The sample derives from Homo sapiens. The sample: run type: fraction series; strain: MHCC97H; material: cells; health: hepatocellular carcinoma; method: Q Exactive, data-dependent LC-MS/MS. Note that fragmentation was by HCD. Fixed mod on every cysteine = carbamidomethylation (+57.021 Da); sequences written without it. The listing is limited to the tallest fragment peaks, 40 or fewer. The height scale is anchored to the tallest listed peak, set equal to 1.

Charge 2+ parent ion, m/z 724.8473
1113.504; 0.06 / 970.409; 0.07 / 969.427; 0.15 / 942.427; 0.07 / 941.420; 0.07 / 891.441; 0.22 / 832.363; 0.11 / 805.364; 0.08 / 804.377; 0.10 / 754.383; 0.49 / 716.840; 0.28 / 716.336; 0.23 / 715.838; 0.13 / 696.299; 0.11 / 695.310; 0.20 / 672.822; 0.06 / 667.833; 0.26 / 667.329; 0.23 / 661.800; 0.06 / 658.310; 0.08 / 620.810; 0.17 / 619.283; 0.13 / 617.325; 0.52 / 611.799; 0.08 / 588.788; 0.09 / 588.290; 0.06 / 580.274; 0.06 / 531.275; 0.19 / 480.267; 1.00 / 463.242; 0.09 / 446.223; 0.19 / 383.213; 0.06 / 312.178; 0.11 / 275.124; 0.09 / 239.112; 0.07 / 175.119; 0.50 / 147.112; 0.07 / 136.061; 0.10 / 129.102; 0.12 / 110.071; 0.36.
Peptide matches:
1. DGTNGLHHHPAHR, secure
Modifications: none; Backbone bonds with an ion: 10 of 12; Organism: Homo sapiens; Neutral mass: 1447.680 Da; Order taken from the database: G2-T3, G5-L6
Assignments: 175.119 y1, 312.178 y2, 383.213 y3, 480.267 y4, 617.325 y5, 754.383 y6, 891.441 y7, 446.223 y7²⁺, 531.275 y9²⁺, 588.290 y10²⁺, 667.329 y12²⁺, 695.310 b7, 832.363 b8, 969.427 b9, 463.242 y4-NH3, 804.377 a8, 715.838 parent-H2O²⁺, 716.336 parent-NH3²⁺, 275.124 int HH, 110.071 H immonium, 588.788 y10²⁺+i, 667.833 y12²⁺+i, 716.840 parent-NH3²⁺+i